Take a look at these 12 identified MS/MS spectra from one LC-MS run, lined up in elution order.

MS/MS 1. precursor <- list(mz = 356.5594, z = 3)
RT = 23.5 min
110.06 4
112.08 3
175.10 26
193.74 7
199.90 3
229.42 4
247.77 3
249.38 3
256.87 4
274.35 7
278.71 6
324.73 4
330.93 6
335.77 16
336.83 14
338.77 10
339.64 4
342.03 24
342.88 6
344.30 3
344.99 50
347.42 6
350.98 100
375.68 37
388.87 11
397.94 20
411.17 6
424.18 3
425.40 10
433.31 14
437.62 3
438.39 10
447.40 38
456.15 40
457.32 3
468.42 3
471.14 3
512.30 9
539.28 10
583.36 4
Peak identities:
175.10 → y1+
274.35 → y2+
512.30 → y4+
256.87 → y4++
583.36 → y5+
342.03 → y6++
347.42 → b4++
397.94 → b5++
447.40 → b6++
468.42 → b2-NH3+
539.28 → b3-NH3+
388.87 → b5-H2O++
438.39 → b6-H2O++
350.98 → precursor-H2O+++
110.06 → imm H
Top hit: [+229.1629]-RVAHTVR [99%]
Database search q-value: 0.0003; Protein's organism: Paratrimastix pyriformis; Order not shown by the fragments: none

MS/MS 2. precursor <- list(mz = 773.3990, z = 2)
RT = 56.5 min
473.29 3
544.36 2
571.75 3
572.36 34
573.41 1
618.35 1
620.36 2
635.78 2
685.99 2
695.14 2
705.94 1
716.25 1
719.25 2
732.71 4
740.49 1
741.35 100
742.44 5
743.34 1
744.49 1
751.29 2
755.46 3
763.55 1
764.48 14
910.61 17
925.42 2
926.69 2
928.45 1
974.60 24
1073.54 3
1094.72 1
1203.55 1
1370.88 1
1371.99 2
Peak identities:
974.60 → y9+
572.36 → b3+
910.61 → b7-H2O+
764.48 → precursor-H2O++
573.41 → b3+ 13C
Top hit: [+229.1629]-LNDPASTPQAM[+15.9949]R [99%]
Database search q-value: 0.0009; Protein's organism: Paratrimastix pyriformis; Order not shown by the fragments: L1-D3, P4-R12

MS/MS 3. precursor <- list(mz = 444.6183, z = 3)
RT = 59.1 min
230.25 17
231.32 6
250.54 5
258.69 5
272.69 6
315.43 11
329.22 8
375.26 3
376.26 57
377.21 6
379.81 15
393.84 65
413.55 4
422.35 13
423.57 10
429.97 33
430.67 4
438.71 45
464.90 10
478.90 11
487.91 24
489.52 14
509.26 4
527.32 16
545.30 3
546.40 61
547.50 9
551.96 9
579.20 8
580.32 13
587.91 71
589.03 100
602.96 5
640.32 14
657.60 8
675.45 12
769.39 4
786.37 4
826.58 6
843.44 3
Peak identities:
376.26 → y1+
489.52 → y2+
546.40 → y3+
675.45 → y4+
272.69 → b3++
786.37 → b5+
393.84 → b5++
843.44 → b6+
422.35 → b6++
478.90 → b7++
464.90 → y7-H2O++
527.32 → b3-NH3+
826.58 → b6-NH3+
329.22 → b4++ or y4-H2O++
438.71 → precursor-H2O+++
377.21 → y1+ 13C
547.50 → y3+ 13C
Top hit: [+229.1629]-RGTLEGLK[+229.1629] [99%]
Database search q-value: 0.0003; Protein's organism: Paratrimastix pyriformis; Order not shown by the fragments: R1-T3

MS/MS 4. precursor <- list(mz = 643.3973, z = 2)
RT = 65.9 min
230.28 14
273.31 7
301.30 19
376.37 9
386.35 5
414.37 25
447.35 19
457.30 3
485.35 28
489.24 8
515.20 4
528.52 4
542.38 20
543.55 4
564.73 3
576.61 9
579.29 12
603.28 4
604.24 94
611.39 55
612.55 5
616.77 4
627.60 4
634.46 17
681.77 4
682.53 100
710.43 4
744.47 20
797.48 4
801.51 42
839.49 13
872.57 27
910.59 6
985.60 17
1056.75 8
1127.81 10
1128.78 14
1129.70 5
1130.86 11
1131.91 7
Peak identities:
376.37 → y1+
447.35 → y2+
744.47 → y5+
801.51 → y6+
872.57 → y7+
985.60 → y8+
301.30 → b1+
414.37 → b2+
485.35 → b3+
542.38 → b4+
710.43 → b6+
839.49 → b7+
910.59 → b8+
273.31 → a1+
386.35 → a2+
457.30 → a3+
634.46 → precursor-H2O++
543.55 → b4+ 13C
Top hit: [+229.1629]-ALAGPAEAK[+229.1629] [99%]
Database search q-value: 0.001; Protein's organism: Paratrimastix pyriformis; Order not shown by the fragments: P5-A6

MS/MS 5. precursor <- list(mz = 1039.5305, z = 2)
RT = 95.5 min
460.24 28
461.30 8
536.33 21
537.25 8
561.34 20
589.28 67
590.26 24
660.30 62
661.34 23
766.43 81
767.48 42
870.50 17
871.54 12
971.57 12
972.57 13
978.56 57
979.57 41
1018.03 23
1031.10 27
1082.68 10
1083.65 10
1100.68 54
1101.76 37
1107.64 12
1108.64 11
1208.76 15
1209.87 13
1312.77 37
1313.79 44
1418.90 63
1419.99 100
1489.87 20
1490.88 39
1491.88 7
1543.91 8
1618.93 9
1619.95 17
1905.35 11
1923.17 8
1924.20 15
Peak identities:
536.33 → y4+
766.43 → y6+
978.56 → y8+
1107.64 → y9+
1208.76 → y10+
1418.90 → y12+
1489.87 → y13+
1618.93 → y14+
460.24 → b2+
589.28 → b3+
660.30 → b4+
870.50 → b6+
971.57 → b7+
1100.68 → b8+
1312.77 → b10+
1082.68 → b8-H2O+
561.34 → a3+
461.30 → b2+ 13C
537.25 → y4+ 13C
590.26 → b3+ 13C
661.34 → b4+ 13C
767.48 → y6+ 13C
871.54 → b6+ 13C
979.57 → y8+ 13C
1101.76 → b8+ 13C
1209.87 → y10+ 13C
Top hit: [+229.1629]-TEEAPLTEPDTEYVVR [99%]
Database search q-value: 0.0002; Protein's organism: Paratrimastix pyriformis; Order not shown by the fragments: T1-E2, P5-L6, P9-D10, T11-E12, Y13-R16

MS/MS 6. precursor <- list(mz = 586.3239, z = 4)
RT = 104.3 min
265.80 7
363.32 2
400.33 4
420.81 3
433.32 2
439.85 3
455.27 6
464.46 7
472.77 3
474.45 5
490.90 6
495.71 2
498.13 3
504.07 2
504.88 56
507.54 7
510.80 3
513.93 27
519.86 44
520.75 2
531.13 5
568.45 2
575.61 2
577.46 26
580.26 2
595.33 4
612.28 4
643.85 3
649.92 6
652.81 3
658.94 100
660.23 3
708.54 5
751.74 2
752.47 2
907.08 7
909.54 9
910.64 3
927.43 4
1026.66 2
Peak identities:
433.32 → y2+
265.80 → y3++
519.86 → y8++
577.46 → y9++
658.94 → y10++
708.54 → y11++
400.33 → b2+
612.28 → b4+
927.43 → b7+
1026.66 → b8+
513.93 → b8++
652.81 → b10++
907.08 → b15++
909.54 → b7-H2O+
910.64 → b7-H2O+ 13C
Top hit: [+229.1629]-GIPDLDSVYDPRPGTPGK[+229.1629] [99%]
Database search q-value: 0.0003; Protein's organism: Paratrimastix pyriformis; Order not shown by the fragments: G1-I2, P3-D4, L5-S7, P11-T15, G17-K18

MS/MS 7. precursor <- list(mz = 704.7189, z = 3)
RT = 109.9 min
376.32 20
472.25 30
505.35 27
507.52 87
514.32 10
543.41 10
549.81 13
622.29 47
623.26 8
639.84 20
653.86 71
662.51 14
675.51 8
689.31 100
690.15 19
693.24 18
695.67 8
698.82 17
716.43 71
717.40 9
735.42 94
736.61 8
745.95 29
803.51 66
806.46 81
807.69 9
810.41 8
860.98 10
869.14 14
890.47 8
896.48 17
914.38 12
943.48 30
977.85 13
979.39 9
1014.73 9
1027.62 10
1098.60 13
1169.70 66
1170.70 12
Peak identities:
376.32 → y1+
622.29 → y3+
735.42 → y4+
806.46 → y5+
943.48 → y6+
543.41 → y8++
472.25 → b2+
716.43 → b4+
914.38 → b6+
1027.62 → b7+
514.32 → b7++
1098.60 → b8+
549.81 → b8++
1169.70 → b9+
653.86 → b10++
689.31 → b11++
745.95 → b12++
803.51 → b13++
869.14 → b14++
896.48 → b6-H2O+
505.35 → b7-H2O++
507.52 → y7++ or y2+
623.26 → y3+ 13C
736.61 → y4+ 13C
1170.70 → b9+ 13C
Top hit: [+229.1629]-LEEDPTLAAHALDMK[+229.1629] [99%]
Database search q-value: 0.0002; Protein's organism: Paratrimastix pyriformis; Order not shown by the fragments: L1-E2, E3-D4, P5-T6

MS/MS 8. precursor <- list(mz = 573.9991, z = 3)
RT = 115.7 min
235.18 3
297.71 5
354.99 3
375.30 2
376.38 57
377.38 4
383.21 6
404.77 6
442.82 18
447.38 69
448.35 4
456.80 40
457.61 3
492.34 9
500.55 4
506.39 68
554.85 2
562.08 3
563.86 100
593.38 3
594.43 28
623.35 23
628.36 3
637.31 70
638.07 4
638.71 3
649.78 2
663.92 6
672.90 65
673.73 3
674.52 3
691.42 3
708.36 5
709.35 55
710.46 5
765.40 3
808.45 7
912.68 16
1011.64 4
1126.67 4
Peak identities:
376.38 → y1+
447.38 → y2+
594.43 → y3+
709.35 → y4+
808.45 → y5+
404.77 → y5++
593.38 → b3+
708.36 → b4+
765.40 → b5+
383.21 → b5++
912.68 → b6+
456.80 → b6++
1011.64 → b7+
506.39 → b7++
1126.67 → b8+
563.86 → b8++
637.31 → b9++
672.90 → b10++
554.85 → b8-H2O++
628.36 → b9-H2O++
663.92 → b10-H2O++
377.38 → y1+ 13C
448.35 → y2+ 13C
710.46 → y4+ 13C
Top hit: [+229.1629]-HIIDGFVDFAK[+229.1629] [99%]
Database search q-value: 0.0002; Protein's organism: Paratrimastix pyriformis; Order not shown by the fragments: H1-I3

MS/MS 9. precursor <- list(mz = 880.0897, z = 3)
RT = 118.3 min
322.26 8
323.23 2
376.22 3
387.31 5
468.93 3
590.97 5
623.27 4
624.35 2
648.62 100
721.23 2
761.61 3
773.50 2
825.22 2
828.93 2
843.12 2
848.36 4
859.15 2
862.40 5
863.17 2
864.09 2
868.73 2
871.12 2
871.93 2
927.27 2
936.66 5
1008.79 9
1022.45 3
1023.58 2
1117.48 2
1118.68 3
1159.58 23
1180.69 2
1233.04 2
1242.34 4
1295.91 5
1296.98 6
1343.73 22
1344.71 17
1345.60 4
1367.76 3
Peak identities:
322.26 → y2+
623.27 → y4+
1117.48 → y8+
1343.73 → y10+
387.31 → b3++
936.66 → b4+
1180.69 → b6+
590.97 → b6++
1295.91 → b7+
648.62 → b7++
761.61 → b9++
1008.79 → b13++
624.35 → y4+ 13C
1344.71 → y10+ 13C
Top hit: [+229.1629]-K[+229.1629]GEYPFDPEYESDWDFR [99%]
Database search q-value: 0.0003; Protein's organism: Paratrimastix pyriformis; Order not shown by the fragments: K1-E3, P5-F6, P8-E9, Y10-D13, W14-D15, F16-R17

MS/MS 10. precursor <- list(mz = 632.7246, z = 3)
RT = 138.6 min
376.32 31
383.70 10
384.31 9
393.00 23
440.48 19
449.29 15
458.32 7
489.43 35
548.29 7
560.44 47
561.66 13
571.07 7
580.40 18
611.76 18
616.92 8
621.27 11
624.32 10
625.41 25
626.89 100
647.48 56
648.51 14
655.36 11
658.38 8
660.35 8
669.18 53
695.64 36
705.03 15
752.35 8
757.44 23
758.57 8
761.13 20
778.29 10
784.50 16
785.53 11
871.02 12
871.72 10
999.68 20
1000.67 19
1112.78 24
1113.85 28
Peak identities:
376.32 → y1+
489.43 → y2+
560.44 → y3+
647.48 → y4+
784.50 → y5+
393.00 → y5++
449.29 → y6++
458.32 → b2+
658.38 → b4+
757.44 → b5+
999.68 → b7+
1112.78 → b8+
625.41 → b9++
669.18 → b10++
761.13 → b12++
695.64 → b11-H2O++
626.89 → precursor-H2O+++
648.51 → y4+ 13C
758.57 → b5+ 13C
Top hit: [+229.1629]-LDSLVIELHSALK[+229.1629] [99%]
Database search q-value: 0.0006; Protein's organism: Paratrimastix pyriformis; Order not shown by the fragments: L1-D2, S3-L4, I6-E7

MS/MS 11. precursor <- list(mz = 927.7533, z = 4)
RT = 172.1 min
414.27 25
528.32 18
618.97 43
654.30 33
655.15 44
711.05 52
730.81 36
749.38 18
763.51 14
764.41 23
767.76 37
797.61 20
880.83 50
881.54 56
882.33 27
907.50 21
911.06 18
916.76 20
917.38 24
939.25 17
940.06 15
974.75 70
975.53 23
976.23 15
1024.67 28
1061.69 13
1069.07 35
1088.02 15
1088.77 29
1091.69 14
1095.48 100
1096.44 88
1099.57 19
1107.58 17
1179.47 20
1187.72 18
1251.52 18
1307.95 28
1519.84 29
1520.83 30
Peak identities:
414.27 → y4+
1519.84 → y13+
939.25 → y14++
974.75 → y15++
1088.02 → y17++
880.83 → b5+
1107.58 → b7+
618.97 → b8++
711.05 → b10++
767.76 → b11++
916.76 → b14++
1095.48 → b15++ or y9+
1307.95 → y11+ or b9+
1520.83 → y13+ 13C
Top hit: [+229.1629]-FMPFQINEALLQVAK[+229.1629]PDVIFM[+15.9949]NC[+57.0215]LPAAR [90%]
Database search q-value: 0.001; Protein's organism: Paratrimastix pyriformis; Order not shown by the fragments: F1-Q5, I6-N7, A9-L10, Q12-V13, P16-L24, P25-R28

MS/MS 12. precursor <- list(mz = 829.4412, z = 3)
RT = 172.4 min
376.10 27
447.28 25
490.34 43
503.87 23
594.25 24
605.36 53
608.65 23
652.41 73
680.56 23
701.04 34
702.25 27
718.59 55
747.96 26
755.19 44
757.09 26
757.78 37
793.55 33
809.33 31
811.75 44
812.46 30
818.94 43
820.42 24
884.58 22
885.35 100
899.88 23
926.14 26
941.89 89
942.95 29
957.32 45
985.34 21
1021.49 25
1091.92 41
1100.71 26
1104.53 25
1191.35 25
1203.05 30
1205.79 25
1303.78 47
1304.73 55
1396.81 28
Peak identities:
376.10 → y1+
490.34 → y2+
605.36 → y3+
718.59 → y4+
1303.78 → b8+
652.41 → b8++
701.04 → b9++
757.78 → b10++
885.35 → b13++
941.89 → b14++
884.58 → y6-H2O+ or a5+
Top hit: [+229.1629]-C[+57.0215]M[+15.9949]EVFDYLPIAALIDNK[+229.1629] [90%]
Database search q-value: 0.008; Protein's organism: Paratrimastix pyriformis; Order not shown by the fragments: C1-L8, A11-L13

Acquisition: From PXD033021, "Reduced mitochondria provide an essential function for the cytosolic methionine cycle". Species of origin: Paratrimastix pyriformis. Experimental condition: material: cells; tmt channels: differential centrifugation subcellular fractions (LOPIT). The digesting enzyme was trypsin. Note that the data were acquired on Orbitrap Fusion with CID fragmentation. Fragment tolerance: 0.5 m/z.